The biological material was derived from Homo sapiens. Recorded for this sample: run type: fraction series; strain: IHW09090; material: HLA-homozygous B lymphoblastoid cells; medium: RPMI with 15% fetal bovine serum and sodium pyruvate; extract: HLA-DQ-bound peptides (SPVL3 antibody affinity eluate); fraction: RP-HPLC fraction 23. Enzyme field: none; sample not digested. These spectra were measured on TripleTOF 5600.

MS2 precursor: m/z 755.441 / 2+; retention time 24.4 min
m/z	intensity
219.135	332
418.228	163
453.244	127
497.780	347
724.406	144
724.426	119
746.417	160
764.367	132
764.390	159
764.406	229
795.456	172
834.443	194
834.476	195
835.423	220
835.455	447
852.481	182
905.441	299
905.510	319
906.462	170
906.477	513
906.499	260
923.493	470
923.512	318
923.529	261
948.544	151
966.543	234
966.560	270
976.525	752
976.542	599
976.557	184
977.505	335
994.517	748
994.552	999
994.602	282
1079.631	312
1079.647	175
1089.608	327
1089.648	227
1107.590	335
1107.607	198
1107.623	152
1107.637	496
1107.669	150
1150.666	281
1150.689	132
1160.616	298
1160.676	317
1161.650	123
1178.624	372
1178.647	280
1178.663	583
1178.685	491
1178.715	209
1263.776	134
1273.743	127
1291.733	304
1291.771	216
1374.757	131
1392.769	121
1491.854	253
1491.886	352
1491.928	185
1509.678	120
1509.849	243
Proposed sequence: QPLRSAAGAAALALTV - near certain
Formula: C66H116N20O20 | Calculated mass: 1508.8675 Da | Matched intensity: 44% | From protein: Tumor necrosis factor ligand superfamily member 9 (TNFSF9, P41273) | Residues: 168-183 | Species: Homo sapiens | Observed mass: 1508.867 Da | Stretches of unproven order: Q1-A7, G8-A9
Explained peaks:
y2: 219.14
b9-NH3^2: 418.23
b10-H2O^2: 453.24
b11^2: 497.78
b7: 724.41
b8-NH3: 764.41
b9-H2O: 834.44
b9-NH3: 835.46
b9: 852.48
b10-H2O: 905.51
b10-NH3: 906.48
b10: 923.51
b11-H2O: 976.53
b11-NH3: 977.51
b11: 994.55
a12: 1079.63
b12-H2O: 1089.61
b12: 1107.62
a13: 1150.67
b13-H2O: 1160.68
b13-NH3: 1161.65
b13: 1178.66
b14-H2O: 1273.74
b14: 1291.73
b15: 1392.77